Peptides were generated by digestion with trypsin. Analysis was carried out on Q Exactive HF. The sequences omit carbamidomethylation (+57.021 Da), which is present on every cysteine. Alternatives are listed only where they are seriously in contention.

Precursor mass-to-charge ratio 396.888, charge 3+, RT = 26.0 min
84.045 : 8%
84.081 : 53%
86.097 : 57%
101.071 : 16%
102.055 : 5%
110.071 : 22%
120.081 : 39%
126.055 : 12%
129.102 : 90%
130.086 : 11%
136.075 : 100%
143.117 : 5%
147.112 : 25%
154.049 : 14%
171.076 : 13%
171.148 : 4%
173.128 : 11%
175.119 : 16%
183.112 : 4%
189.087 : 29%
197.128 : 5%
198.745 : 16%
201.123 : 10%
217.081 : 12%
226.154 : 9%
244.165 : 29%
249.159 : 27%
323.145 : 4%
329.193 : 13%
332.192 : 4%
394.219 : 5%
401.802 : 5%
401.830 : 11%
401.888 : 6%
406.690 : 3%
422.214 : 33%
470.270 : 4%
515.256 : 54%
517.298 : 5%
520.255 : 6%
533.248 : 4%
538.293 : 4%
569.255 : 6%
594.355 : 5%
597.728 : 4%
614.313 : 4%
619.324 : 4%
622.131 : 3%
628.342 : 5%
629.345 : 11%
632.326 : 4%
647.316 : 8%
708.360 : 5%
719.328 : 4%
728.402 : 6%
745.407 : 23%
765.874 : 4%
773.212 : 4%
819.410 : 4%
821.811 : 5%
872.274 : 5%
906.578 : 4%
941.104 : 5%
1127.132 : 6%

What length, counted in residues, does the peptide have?
11 amino acid residues.

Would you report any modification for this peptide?
No modifications to list.

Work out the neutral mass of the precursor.
Neutral mass = 3 × (m/z − 1.00728) = 1187.642 Da.

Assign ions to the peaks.
147.112  y(1)
244.165  y(2)
517.298  y(5)
632.326  y(6)
745.407  y(7)
217.081  b(2)
129.102  y(1)-H2O
130.086  y(1)-NH3
226.154  y(2)-H2O
614.313  y(6)-H2O
189.087  a(2)
84.045  immonium E-H2O
84.081  immonium K-NH3
86.097  immonium L/I
102.055  immonium E

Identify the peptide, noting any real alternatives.
#1 SEVKLDTATPK (0.99)

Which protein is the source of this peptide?
HABP4_PAI-RBP1 domain-containing protein (G4VL28), residues 69 to 79 (other genes whose proteins hold it: 1).